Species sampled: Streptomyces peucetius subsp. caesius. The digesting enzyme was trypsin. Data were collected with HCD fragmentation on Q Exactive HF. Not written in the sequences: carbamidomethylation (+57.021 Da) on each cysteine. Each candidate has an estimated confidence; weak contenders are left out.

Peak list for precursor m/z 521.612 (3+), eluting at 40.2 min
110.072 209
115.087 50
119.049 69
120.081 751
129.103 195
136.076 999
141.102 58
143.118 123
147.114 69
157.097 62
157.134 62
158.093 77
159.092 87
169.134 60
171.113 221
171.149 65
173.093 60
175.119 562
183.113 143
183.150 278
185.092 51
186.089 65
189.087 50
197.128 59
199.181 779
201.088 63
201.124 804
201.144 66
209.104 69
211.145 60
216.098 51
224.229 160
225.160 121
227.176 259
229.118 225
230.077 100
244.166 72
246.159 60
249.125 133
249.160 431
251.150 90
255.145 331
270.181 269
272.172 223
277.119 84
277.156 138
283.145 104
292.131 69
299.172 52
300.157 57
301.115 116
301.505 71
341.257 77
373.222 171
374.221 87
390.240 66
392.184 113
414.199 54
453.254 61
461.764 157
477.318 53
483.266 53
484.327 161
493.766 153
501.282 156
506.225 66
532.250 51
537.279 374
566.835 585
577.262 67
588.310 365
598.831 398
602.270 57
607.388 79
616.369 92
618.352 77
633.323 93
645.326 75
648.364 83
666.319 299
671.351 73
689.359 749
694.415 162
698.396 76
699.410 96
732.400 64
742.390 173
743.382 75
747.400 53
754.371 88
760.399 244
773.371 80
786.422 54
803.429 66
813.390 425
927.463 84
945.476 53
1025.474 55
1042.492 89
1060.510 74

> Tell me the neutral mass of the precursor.
With 1.00728 as the proton mass, (m/z − 1.00728) × 3 = 1561.814 Da.

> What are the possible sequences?
* LIYLDNAATSQTPR [near certain]

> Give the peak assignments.
- imm. Y, 136.076
- a2, 199.181
- y6, 689.359
- y1, 175.119
- y5, 588.310
- y2-NH3, 255.145
- b2, 227.176
- y7, 760.399
- y2, 272.172
- y7-H2O, 742.390
- y3, 373.222
- y4, 501.282
- internal DNA, 301.115
- internal YLD, 392.184
- y10-H2O, 1042.492
- y9-H2O, 927.463
- y1-NH3, 158.093
- b5, 618.352
- y10, 1060.510
- y6-H2O, 671.351
- b3, 390.240
- internal YLDN, 506.225
- b7, 803.429
- b6, 732.400
- internal LDNA, 414.199
- y4-H2O, 483.266
- y9, 945.476

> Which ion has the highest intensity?
You are looking at imm. Y at m/z 136.076, which corresponds to the immonium ion of tyrosine.

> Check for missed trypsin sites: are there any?
Missed sites: 0.